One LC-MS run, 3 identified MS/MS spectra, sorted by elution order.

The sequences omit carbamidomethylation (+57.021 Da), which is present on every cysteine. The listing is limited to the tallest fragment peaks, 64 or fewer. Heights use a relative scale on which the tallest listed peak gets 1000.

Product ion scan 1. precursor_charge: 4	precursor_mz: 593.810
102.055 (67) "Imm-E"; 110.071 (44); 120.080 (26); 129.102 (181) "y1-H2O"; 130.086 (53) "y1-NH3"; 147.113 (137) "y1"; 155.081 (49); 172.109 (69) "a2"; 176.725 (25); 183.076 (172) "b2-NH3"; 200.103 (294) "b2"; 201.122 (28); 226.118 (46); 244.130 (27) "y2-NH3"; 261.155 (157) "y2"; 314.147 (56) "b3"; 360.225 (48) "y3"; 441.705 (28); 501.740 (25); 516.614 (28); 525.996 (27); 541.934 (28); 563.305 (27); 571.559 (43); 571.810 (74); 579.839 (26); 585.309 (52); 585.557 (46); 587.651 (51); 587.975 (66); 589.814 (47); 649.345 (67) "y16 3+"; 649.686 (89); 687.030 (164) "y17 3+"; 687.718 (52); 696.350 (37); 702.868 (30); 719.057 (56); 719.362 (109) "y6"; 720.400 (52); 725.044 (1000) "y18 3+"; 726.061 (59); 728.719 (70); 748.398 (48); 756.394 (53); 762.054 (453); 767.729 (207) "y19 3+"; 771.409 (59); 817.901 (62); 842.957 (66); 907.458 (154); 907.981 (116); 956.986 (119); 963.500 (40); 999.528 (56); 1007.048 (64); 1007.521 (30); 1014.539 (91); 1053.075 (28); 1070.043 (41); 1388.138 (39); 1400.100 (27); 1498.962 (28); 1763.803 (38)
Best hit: AQNIQSRLDRQTIETEEVNK, very likely
Monoisotopic mass: 2371.2092 Da

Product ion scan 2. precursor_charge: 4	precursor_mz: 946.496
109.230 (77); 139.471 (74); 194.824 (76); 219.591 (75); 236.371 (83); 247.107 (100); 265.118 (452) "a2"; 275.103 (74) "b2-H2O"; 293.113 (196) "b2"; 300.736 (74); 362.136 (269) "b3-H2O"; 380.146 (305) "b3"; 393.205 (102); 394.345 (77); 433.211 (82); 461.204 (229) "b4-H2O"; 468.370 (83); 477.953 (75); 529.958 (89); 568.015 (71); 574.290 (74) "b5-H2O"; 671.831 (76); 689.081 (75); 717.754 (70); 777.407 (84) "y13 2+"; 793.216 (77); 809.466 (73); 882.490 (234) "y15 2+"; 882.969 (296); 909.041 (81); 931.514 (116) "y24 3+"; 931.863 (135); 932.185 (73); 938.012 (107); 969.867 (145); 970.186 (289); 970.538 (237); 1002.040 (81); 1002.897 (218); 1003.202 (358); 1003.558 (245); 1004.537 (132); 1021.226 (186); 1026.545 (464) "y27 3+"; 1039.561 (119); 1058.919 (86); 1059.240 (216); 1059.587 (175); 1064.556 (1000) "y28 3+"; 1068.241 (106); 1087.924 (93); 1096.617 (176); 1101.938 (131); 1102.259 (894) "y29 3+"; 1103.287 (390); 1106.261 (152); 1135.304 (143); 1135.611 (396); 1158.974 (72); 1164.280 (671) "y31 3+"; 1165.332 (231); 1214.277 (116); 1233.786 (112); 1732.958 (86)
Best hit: EYSVLNAVDQARVFLADQPIEAPEEPRRNLQSK, very likely
Monoisotopic mass: 3781.9388 Da

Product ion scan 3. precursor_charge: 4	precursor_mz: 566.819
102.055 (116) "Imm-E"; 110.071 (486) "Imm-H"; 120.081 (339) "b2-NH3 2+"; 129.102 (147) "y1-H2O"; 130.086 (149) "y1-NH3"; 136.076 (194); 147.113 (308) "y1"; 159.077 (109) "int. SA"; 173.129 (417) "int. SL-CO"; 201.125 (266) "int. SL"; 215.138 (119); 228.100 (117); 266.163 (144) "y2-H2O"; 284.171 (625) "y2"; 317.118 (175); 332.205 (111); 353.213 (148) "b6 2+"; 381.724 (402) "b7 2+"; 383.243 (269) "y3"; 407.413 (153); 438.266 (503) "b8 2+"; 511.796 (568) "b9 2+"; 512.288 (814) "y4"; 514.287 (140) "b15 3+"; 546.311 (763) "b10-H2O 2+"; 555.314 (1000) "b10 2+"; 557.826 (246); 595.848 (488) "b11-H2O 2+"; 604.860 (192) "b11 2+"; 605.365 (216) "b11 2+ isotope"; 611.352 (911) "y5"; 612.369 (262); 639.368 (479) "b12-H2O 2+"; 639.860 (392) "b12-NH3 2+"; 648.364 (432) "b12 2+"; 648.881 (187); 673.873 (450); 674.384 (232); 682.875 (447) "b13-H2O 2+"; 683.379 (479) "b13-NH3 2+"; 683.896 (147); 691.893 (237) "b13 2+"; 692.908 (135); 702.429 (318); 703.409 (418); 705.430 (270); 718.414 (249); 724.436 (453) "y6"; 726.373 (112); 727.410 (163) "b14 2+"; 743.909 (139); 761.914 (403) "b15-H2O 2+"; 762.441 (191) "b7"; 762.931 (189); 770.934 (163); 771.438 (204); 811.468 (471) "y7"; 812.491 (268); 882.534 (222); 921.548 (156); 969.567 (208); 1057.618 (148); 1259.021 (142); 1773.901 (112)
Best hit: VRVNVHGIFSVSSASLVEVHK, near certain
Monoisotopic mass: 2263.2437 Da

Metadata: Organism: Homo sapiens. Enzyme used for proteolysis: trypsin. Fragmented using HCD.